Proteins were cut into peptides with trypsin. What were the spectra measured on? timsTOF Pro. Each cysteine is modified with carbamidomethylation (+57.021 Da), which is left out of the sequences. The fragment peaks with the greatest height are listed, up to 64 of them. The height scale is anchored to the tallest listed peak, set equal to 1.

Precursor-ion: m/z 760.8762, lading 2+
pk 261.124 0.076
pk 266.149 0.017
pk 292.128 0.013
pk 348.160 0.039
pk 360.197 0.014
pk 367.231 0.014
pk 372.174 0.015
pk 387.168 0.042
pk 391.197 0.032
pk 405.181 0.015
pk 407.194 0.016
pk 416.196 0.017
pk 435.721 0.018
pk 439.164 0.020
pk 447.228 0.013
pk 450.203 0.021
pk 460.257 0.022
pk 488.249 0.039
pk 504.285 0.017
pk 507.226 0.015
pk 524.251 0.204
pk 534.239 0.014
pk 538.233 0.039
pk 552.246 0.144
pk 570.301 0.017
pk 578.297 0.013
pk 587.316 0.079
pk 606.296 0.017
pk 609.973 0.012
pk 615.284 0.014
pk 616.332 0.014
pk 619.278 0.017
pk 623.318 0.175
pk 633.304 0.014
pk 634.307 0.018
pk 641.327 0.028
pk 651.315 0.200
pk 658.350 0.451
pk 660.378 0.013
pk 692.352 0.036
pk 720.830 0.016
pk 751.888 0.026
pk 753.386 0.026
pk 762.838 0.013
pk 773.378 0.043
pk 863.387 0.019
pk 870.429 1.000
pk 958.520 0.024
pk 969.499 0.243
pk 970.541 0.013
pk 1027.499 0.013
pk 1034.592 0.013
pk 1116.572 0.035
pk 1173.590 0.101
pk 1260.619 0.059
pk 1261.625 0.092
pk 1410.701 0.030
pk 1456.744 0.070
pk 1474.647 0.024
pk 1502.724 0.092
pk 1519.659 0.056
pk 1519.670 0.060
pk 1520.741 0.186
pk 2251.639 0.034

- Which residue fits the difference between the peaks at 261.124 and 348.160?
  A residue mass of 87.032, that of serine (S), matches the observed gap of 87.036.

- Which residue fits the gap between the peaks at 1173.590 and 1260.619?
  Gap 87.029: serine (S), residue mass 87.032.

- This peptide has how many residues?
  Residue count: 14.

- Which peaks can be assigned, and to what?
  261.124 (b2) | 292.128 (int(SGF)) | 348.160 (b3) | 387.168 (b4-H2O) | 391.197 (int(SGFV)) | 405.181 (b4) | 435.721 (y8^2+) | 488.249 (b5-CH4SO) | 524.251 (a5) | 534.239 (b5-H2O) | 552.246 (b5) | 578.297 (y11-H2O^2+) | 587.316 (b6-CH4SO) | 623.318 (a6) | 633.304 (b6-H2O) | 641.327 (y6-NH3) | 651.315 (b6) | 658.350 (y6) | 773.378 (y7) | 863.387 (b8) | 870.429 (y8) | 969.499 (y9) | 1116.572 (y10) | 1173.590 (y11) | 1260.619 (y12) | 1520.741 (parent)

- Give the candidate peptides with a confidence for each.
  1) M[+15.9949]LSGFVPDPESLGR [99%]

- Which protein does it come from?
  Alpha-2-macroglobulin-like (LOC110507159, A0A8C7UWG2, Oncorhynchus mykiss), residues 1377 to 1390; the same sequence is also encoded elsewhere (other genes: 3).

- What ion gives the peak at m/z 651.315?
  Peak at m/z 651.315, assigned b6: the first 6 residues (MLSGFV), charge 1+.

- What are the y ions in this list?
  y6, y7, y8, y9, y10, y11 and y12.